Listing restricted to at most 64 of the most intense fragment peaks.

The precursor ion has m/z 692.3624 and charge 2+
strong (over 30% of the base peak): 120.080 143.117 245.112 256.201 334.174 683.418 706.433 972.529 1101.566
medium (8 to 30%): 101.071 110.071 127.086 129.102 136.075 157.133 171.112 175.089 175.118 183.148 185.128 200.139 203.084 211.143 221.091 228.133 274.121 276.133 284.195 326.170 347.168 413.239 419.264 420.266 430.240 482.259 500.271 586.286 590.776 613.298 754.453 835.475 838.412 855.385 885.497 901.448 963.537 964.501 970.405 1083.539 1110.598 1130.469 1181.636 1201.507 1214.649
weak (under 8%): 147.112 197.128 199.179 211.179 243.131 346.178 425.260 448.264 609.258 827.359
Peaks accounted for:
- y1 +R, 175.118
- y3 +LH, 425.260
- y6 +PAL, 706.433
- y7 +E, 835.475
- y8 +Q, 963.537
- y9 +F, 1110.598
- y10 +A, 1181.636
- b2 +AM, 203.084
- b3 +A, 274.121
- a2, 175.089
- imm(Q), 101.071
- imm(H), 110.071
- imm(F), 120.080
Rank 1: AMAFQEPALLHR
How sure: 0.99
Molecular formula: C62H98N18O16S | Calculated monoisotopic mass: 1382.7129 Da | Mass error: -1.9 ppm | Explained intensity: 20% | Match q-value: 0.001 | Observed mass: 1382.710 Da

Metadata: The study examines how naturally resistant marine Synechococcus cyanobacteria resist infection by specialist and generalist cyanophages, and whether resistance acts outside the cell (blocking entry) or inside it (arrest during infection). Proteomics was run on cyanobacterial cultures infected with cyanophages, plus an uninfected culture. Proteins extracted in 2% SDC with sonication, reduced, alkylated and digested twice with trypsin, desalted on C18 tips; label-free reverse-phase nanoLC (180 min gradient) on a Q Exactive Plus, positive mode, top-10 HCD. Experimental condition: organism: Synechococcus; treatment: cyanophage infection. The proteins were cleaved with trypsin. Fragmentation type: HCD.